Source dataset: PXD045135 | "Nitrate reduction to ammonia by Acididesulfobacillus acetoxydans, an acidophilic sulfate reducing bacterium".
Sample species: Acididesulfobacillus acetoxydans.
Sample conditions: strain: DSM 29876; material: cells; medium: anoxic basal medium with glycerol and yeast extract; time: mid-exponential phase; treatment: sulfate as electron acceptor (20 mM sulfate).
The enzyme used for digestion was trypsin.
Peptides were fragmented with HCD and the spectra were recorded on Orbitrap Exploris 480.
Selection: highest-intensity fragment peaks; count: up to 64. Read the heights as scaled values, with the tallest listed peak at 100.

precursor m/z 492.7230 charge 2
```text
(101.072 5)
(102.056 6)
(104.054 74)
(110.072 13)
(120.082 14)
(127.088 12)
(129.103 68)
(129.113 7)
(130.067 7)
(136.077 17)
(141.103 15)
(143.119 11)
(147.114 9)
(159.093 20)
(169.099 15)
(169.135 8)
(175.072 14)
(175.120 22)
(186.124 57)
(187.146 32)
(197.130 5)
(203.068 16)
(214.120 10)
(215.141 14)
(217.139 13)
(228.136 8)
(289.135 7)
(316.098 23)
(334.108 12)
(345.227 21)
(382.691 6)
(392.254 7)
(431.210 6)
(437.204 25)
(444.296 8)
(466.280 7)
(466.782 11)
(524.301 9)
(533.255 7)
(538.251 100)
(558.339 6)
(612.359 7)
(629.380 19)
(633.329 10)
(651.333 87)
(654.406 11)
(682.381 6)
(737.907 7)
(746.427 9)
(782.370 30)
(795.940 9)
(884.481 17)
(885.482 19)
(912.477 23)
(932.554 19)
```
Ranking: {"DSMLTMMR": "99%"}
Modified residues: none; Formula: C38H69N11O13S3; Calculated monoisotopic mass: 983.4238 Da; Precursor mass error: +7.7 ppm; Protein match: Glutathione-binding protein GsiB (DEACI_3785, A0A8S0X7J9); Position in protein: 600-607; Observed mass: 983.431 Da
Matched peaks: 104.054 is Imm-M | 129.113 is Imm-R | 175.072 is a2 | 175.120 is y1 | 187.146 is int(LT-CO) | 197.130 is int(LT-H2O) | 203.068 is b2 | 215.141 is int(LT) | 289.135 is y2-NH3 | 316.098 is b3-H2O | 334.108 is b3 | 382.691 is y6-H2O++ | 437.204 is y3 | 538.251 is y4 | 633.329 is y5-H2O | 651.333 is y5 | 782.370 is y6